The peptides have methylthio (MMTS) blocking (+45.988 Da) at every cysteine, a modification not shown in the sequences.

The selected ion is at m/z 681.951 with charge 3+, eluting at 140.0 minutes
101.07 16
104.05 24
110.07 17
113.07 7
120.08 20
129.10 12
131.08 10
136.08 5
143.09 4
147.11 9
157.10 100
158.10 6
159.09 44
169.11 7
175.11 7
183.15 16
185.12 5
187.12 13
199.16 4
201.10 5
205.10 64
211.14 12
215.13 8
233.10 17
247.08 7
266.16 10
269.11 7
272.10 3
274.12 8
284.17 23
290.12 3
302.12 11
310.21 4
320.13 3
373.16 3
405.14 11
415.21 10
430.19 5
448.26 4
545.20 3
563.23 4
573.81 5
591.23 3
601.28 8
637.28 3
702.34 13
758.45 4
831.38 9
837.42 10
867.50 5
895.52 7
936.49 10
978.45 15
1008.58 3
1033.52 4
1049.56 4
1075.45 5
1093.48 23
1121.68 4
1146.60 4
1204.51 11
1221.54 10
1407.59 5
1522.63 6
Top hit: TMSAMDWQDFETWMHK
Estimated confidence: 99%
Other possibilities: none
Modified residues: none | Chemical formula: C90H126N22O27S3 | Calculated mass: 2042.8325 Da | Explained intensity: 39% | Bonds covered: 11 of 15 | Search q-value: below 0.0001 | Neutral mass: 2042.831 Da
Ions assigned:
101.07 16 ?
104.05 24 imm(M)
110.07 17 imm(H)
113.07 7 ?
120.08 20 imm(F)
129.10 12 ?
131.08 10 ?
136.08 5 ?
143.09 4 ?
147.11 9 y1+
157.10 100 ?
158.10 6 ?
159.09 44 ?
169.11 7 ?
175.11 7 ?
183.15 16 ?
185.12 5 ?
187.12 13 ?
199.16 4 ?
201.10 5 ?
205.10 64 a2+
211.14 12 ?
215.13 8 ?
233.10 17 ?
247.08 7 ?
266.16 10 ?
269.11 7 ?
272.10 3 ?
274.12 8 ?
284.17 23 ?
290.12 3 int(MSA)
302.12 11 b3-H2O+
310.21 4 ?
320.13 3 b3+
373.16 3 b4-H2O+
405.14 11 int(SAMD)
415.21 10 y3+
430.19 5 ?
448.26 4 ?
545.20 3 int(DWQD)
563.23 4 ?
573.81 5 ?
591.23 3 ?
601.28 8 y4+
637.28 3 ?
702.34 13 y5+
758.45 4 ?
831.38 9 y6+
837.42 10 ?
867.50 5 ?
895.52 7 ?
936.49 10 ?
978.45 15 y7+
1008.58 3 ?
1033.52 4 ?
1049.56 4 ?
1075.45 5 ?
1093.48 23 y8+
1121.68 4 ?
1146.60 4 ?
1204.51 11 y9-NH3+
1221.54 10 y9+
1407.59 5 y10+
1522.63 6 y11+

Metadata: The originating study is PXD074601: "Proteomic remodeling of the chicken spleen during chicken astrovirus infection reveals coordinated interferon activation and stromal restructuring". Sample species: Gallus gallus. Conditions of this sample: strain: specific-pathogen-free White Leghorn; material: spleen; time: 4 days post-infection. The digestion used trypsin. Acquisition instrument: Q Exactive.